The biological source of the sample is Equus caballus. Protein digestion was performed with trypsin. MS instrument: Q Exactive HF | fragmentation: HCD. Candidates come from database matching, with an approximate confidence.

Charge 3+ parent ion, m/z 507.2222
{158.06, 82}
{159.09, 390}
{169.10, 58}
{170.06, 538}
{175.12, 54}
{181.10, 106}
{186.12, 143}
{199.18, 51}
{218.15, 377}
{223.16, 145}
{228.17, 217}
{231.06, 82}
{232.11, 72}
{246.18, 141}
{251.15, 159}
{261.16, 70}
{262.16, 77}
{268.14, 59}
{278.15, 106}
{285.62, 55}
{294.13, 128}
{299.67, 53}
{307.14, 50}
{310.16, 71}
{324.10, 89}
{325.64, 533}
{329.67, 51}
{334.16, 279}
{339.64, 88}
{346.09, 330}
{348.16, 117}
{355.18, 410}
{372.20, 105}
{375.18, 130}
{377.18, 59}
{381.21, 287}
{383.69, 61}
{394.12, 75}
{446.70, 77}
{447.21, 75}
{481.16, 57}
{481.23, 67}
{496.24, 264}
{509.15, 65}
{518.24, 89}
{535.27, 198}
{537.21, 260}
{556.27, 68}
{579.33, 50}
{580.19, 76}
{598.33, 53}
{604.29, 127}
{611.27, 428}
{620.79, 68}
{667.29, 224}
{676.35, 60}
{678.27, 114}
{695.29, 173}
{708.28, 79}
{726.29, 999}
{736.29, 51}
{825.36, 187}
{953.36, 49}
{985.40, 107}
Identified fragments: y2 +AK 218.15, y3 +Y 381.21, y4 +D 496.24, y5 +D 611.27, y6 +D 726.29, y7 +V 825.36, y8 +C(+57.02) 985.40, y10^2 +K(+57.02)Y 667.29, b2 +WK(+57.02) 372.20, b3 +Y 535.27, b3^2 268.14, b4 +C(+57.02) 695.29, b4^2 348.16, y6-18 708.28, b2-17 355.18, b3-17 518.24, b4-17 678.27, b4-17^2 339.64, internal DD 231.06, internal YC(+57.02) 324.10, internal DDD 346.09, internal DDY 394.12, internal DDDY 509.15, imm(W) 159.09
Sequence: WK(+57.02)YC(+57.02)VDDDYAK 90%
Mods: carbamidomethylation on K2 and carbamidomethylation on C4; Monoisotopic mass: 1518.6449 Da; Intensity explained: 54%; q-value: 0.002